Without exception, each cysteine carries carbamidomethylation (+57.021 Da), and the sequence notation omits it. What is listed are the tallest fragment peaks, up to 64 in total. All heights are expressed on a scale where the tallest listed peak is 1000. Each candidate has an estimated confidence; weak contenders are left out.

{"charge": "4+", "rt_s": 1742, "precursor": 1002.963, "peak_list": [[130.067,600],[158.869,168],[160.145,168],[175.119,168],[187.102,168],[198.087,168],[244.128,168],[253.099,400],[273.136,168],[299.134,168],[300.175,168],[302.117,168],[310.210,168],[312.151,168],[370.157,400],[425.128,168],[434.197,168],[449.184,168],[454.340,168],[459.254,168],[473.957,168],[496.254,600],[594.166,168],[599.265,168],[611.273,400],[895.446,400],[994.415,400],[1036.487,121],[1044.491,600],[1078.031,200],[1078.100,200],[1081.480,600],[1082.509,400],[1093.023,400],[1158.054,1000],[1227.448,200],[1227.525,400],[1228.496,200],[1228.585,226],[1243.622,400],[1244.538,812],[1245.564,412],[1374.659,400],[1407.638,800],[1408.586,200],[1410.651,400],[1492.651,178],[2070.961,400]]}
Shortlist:
- LMVEQVSHHPPISACNAESINWTYYGENAVDSSFR (prob. 0.60)
- anything else (prob. 0.40)
Observed mass: 4007.823 Da
Peak assignments: y1+ 175.119 | y4+ 496.254 | y5+ 611.273 | b19++ 1044.491 | y10+ 1081.480 | b21++ 1158.054 | y11-NH3+ 1227.525 | y11+ 1244.538 | y12+ 1407.638 | b19-NH3+ 2070.961

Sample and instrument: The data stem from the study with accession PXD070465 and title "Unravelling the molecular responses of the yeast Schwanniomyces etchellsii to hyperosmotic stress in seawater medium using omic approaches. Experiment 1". Cells lysed, protein cleaned on 1D SDS-PAGE gel, trypsin digestion; nanoLC C18, 45 min gradient, TripleTOF 6600plus in SWATH mode, spectral library from gel slices. Recorded for this sample: organism: Schwanniomyces etchellsii; strain: CECT 11406; material: yeast cells. Proteins were subjected to digestion with trypsin. Analysis was carried out on TripleTOF 6600+.